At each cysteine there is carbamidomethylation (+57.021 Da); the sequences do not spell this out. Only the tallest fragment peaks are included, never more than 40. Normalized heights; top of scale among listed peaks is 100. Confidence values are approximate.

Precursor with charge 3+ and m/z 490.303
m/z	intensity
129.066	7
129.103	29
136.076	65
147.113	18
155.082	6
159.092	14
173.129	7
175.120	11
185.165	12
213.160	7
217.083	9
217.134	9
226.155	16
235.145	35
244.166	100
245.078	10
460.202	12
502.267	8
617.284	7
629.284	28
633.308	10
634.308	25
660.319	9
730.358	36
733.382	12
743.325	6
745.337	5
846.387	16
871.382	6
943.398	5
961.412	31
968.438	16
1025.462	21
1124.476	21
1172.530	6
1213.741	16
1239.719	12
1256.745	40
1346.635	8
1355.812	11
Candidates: not identified
Measured neutral mass: 1467.887 Da

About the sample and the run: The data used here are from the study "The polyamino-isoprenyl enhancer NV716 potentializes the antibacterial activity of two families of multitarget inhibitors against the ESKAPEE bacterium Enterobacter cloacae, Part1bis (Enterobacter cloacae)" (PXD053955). The sample was taken from Enterobacter cloacae. The study tests whether the membrane-permeabilizing enhancer NV716 lets oxadiazolone (OX) and cyclipostin/cyclophostin (CyC) inhibitors act on Enterobacter cloacae. It identifies their protein targets by click-chemistry activity-based protein profiling. Cultures were treated with alkyne probes iBPyneOX or CyC32yne plus NV716, or DMSO plus NV716 as the control. Biotin-clicked proteins were enriched on streptavidin and compared by label-free quantification. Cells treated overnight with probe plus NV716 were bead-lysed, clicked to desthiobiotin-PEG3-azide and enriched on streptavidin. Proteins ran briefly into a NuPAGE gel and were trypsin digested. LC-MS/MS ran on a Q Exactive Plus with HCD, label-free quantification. Sample conditions: strain: ATCC 23355; material: cell lysate; extract: streptavidin enrichment of click-labelled proteins. Proteins were cut into peptides with trypsin. The experiment used Q Exactive Plus as its mass spectrometer. Processing: isotope clusters collapsed and converted to charge 1; other peaks left as measured.